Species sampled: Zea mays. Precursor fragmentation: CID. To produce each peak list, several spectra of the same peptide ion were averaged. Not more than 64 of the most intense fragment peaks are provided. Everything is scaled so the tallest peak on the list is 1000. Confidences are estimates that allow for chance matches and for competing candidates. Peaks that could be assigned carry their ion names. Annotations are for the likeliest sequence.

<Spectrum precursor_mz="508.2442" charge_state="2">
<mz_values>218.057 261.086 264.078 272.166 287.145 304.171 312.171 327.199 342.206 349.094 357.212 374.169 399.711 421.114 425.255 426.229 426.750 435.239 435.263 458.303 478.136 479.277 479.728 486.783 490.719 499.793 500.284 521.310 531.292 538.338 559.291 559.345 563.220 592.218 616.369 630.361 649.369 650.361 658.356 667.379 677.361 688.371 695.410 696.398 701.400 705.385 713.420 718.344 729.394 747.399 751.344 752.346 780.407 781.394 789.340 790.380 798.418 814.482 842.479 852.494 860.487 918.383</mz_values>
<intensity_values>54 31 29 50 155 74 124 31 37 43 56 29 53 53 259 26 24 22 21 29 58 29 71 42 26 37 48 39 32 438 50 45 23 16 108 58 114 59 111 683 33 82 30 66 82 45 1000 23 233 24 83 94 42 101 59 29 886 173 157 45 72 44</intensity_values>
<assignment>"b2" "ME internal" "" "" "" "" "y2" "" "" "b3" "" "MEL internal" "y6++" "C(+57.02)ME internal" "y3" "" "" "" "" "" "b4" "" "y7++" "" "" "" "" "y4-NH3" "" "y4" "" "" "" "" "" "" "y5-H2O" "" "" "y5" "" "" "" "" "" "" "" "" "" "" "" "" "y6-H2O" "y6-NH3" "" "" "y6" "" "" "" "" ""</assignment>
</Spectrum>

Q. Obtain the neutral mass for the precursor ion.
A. It comes to 1014.474 Da, via (m/z − 1.00728) × 2.

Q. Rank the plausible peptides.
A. {"GC(+57.02)MELLHR": "99%"}

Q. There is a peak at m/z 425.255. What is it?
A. m/z 425.255 is y3: the last 3 residues (LHR), charge 1+.

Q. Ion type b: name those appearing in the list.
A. b2, b3 and b4.

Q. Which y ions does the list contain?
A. y2, y3, y4, y5, y6 and y7.